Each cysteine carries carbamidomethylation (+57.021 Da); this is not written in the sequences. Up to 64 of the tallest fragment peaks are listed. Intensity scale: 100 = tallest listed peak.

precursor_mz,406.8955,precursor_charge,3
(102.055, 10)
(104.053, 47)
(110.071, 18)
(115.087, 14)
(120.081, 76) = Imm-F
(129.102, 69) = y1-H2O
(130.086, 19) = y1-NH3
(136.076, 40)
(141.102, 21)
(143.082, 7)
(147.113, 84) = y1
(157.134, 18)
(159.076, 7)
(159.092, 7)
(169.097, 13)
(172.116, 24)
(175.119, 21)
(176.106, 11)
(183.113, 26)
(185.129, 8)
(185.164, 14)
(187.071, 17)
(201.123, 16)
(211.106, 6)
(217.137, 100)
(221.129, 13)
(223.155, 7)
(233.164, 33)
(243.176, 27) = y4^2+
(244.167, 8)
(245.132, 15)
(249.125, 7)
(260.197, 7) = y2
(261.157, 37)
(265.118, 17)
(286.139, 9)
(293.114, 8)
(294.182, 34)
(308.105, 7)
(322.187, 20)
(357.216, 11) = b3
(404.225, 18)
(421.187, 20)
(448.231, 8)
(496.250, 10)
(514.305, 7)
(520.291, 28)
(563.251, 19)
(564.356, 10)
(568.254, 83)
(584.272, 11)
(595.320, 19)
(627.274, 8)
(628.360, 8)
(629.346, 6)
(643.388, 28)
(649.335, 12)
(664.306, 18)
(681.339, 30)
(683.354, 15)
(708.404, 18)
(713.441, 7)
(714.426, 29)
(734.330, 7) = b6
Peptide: KDLFDDPKIK
Estimated probability: 90%
Modifications: none
Formula: C56H91N13O17
Theoretical neutral mass: 1217.6656 Da
Precursor error: -0.8 ppm
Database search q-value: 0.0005
Observed mass: 1217.665 Da
Order not shown by the fragments: K1-L3, F4-D6, P7-K8
Likely also present: EVGEVLVDHPK [z=3] - 244.167 is y2, 286.139 is b3, 496.250 is y4, 595.320 is y5, 708.404 is y6

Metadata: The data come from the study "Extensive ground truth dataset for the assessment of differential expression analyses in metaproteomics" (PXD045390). The protease here was trypsin. Run on Orbitrap Exploris 480, fragmented with HCD.